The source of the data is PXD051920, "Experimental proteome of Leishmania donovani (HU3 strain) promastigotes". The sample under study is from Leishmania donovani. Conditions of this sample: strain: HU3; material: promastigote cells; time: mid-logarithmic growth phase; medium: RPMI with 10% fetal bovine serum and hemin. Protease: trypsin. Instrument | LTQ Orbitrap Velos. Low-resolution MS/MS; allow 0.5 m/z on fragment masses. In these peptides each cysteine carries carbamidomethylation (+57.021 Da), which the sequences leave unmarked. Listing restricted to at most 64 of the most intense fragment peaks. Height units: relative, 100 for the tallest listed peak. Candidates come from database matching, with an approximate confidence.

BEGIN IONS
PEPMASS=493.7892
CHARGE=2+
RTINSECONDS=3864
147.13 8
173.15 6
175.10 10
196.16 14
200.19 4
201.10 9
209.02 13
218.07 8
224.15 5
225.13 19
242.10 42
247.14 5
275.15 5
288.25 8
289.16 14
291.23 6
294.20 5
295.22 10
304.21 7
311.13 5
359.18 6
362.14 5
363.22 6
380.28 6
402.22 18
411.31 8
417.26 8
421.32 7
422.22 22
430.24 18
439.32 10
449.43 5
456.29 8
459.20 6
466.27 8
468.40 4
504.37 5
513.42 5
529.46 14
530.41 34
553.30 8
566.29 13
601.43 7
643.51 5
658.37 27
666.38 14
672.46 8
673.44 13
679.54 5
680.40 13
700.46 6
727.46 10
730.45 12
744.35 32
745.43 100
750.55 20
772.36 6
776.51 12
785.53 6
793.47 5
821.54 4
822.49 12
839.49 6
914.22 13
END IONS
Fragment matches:
175.10,y1
288.25,y2
359.18,y3
430.24,y4
529.46,y5
658.37,y6
745.43,y7
242.10,b2
727.46,y7-H2O
224.15,b2-H2O
225.13,b2-NH3
311.13,b3-H2O
Possible identities:
1. LQSEVAALR: very high, 99%
Mods: none
Elemental formula: C42H75N13O14
Calculated monoisotopic mass: 985.5556 Da
Matched intensity: 35%
Precursor neutral mass: 985.564 Da